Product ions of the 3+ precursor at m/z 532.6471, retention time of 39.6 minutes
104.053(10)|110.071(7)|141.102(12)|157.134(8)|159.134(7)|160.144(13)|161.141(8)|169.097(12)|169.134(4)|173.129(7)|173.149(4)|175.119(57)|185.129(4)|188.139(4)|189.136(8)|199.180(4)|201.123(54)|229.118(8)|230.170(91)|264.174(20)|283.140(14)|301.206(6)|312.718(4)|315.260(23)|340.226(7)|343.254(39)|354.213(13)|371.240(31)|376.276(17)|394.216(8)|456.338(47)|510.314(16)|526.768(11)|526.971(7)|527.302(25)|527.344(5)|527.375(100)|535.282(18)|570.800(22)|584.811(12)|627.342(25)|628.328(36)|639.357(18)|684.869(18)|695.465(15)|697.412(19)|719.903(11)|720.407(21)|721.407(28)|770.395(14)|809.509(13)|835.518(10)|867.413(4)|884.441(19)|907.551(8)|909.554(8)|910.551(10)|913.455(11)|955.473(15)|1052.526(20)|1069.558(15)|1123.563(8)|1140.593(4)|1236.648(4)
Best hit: [TMT6plex]-IIAPANMERPVR (99%)
Modifications: a TMT 6/10/11-plex tag on the N-terminus; Chemical formula: C67[13C]4H123N20[15N]O18S; Calculated monoisotopic mass: 1594.9180 Da; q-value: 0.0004; Protein: Abl interactor 1 (Abi1, Q9QZM5); Protein's organism: Rattus norvegicus; Order taken from the database: P4-A5, M7-E8, P10-V11
Ion assignments:
104.053(10) "Imm-M"|110.071(7) "unassigned"|141.102(12) "internal AP-28"|157.134(8) "internal IA-28"|159.134(7) "unassigned"|160.144(13) "unassigned"|161.141(8) "unassigned"|169.097(12) "internal AP"|169.134(4) "unassigned"|173.129(7) "unassigned"|173.149(4) "unassigned"|175.119(57) "y1"|185.129(4) "internal IA"|188.139(4) "unassigned"|189.136(8) "unassigned"|199.180(4) "unassigned"|201.123(54) "unassigned"|229.118(8) "unassigned"|230.170(91) "intact tag"|264.174(20) "y4(2+)"|283.140(14) "internal PAN"|301.206(6) "unassigned"|312.718(4) "unassigned"|315.260(23) "a1"|340.226(7) "unassigned"|343.254(39) "b1"|354.213(13) "y3-17"|371.240(31) "y3"|376.276(17) "unassigned"|394.216(8) "y6(2+)"|456.338(47) "b2"|510.314(16) "y4-17"|526.768(11) "y9-17(2+)"|526.971(7) "precursor-17(3+)"|527.302(25) "unassigned"|527.344(5) "y4"|527.375(100) "b3"|535.282(18) "y9(2+)"|570.800(22) "y10(2+)"|584.811(12) "unassigned"|627.342(25) "y11(2+)"|628.328(36) "unassigned"|639.357(18) "y5-17"|684.869(18) "unassigned"|695.465(15) "b5"|697.412(19) "unassigned"|719.903(11) "unassigned"|720.407(21) "unassigned"|721.407(28) "unassigned"|770.395(14) "y6-17"|809.509(13) "b6"|835.518(10) "unassigned"|867.413(4) "unassigned"|884.441(19) "y7-17"|907.551(8) "unassigned"|909.554(8) "unassigned"|910.551(10) "unassigned"|913.455(11) "unassigned"|955.473(15) "y8-17"|1052.526(20) "y9-17"|1069.558(15) "y9"|1123.563(8) "y10-17"|1140.593(4) "y10"|1236.648(4) "y11-17"

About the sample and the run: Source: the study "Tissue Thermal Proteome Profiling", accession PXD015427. Material from Rattus norvegicus was analysed. Heated tissue or blood lysates processed with modified SP3, trypsin digestion, TMT10 labelling; shotgun LC-MS/MS on Q Exactive and Orbitrap Fusion Lumos. Digestion was done with trypsin. Fragmentation method: HCD.